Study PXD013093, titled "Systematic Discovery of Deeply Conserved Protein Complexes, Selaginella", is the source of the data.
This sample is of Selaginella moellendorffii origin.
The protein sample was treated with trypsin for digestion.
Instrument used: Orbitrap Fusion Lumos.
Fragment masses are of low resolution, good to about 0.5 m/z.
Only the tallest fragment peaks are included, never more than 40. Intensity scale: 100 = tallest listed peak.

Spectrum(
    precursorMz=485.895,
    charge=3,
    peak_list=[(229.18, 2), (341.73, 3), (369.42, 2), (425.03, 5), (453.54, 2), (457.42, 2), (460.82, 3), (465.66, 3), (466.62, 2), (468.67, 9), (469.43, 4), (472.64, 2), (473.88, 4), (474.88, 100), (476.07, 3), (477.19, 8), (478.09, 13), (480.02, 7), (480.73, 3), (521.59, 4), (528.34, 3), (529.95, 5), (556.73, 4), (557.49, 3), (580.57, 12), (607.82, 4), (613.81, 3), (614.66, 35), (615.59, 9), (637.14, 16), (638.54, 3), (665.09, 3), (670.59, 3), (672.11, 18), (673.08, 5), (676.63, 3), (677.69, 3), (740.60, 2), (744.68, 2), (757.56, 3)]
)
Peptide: LDDAEDDIKEHR
Reliability: 0.90
Molecular formula: C59H94N18O25
Calculated mass: 1454.6638 Da
Bonds covered: 3 of 11
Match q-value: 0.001
Protein: Uncharacterized protein (SELMODRAFT_25835, D8SBY9)
Location: 125-136
Species: Selaginella moellendorffii
Observed mass: 1454.663 Da
Ions assigned: y9++ 556.73, y10++ 614.66, y11++ 672.11, b2 229.18